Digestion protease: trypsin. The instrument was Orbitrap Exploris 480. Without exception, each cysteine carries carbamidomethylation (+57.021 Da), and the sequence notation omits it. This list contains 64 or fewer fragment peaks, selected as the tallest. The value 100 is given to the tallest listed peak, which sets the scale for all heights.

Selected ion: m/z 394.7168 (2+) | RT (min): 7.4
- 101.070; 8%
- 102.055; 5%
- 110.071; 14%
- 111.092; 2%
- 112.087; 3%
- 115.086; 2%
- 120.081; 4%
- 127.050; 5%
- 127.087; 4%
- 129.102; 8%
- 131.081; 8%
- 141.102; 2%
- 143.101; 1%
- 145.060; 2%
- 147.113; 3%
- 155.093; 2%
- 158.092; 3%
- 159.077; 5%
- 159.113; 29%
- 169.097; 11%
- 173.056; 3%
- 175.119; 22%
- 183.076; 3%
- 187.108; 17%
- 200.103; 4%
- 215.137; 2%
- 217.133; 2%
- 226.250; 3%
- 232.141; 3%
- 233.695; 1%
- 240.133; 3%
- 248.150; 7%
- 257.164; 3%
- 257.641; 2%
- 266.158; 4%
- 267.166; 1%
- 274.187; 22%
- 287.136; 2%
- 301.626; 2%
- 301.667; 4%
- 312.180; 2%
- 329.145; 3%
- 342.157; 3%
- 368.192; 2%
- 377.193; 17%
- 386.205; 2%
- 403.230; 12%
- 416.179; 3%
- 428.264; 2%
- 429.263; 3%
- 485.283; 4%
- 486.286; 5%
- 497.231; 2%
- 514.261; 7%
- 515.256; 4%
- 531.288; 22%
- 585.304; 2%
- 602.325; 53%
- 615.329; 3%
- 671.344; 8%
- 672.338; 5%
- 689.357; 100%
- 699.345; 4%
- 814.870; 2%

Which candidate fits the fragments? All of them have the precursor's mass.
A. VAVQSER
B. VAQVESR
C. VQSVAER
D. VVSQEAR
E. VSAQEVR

VSAQEVR, candidate E.

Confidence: 99%
Interpreted peaks: 689.357 -> y6; 602.325 -> y5; 159.113 -> a2; 531.288 -> y4; 274.187 -> y2; 175.119 -> y1; 187.108 -> b2; 403.230 -> y3; 169.097 -> b2-H2O; 671.344 -> y6-H2O; 131.081 -> SA-CO internal; 101.070 -> Q immonium; 514.261 -> y4-NH3; 159.077 -> SA internal; 102.055 -> E immonium; 200.103 -> AQ internal; 301.667 -> y5++; 416.179 -> SAQE internal; 257.164 -> y2-NH3; 240.133 -> b3-H2O; 112.087 -> R-NH3 immonium; 329.145 -> AQE internal; 158.092 -> y1-NH3; 386.205 -> b4; 585.304 -> y5-NH3; 368.192 -> b4-H2O; 287.136 -> SAQ internal; 497.231 -> b5-H2O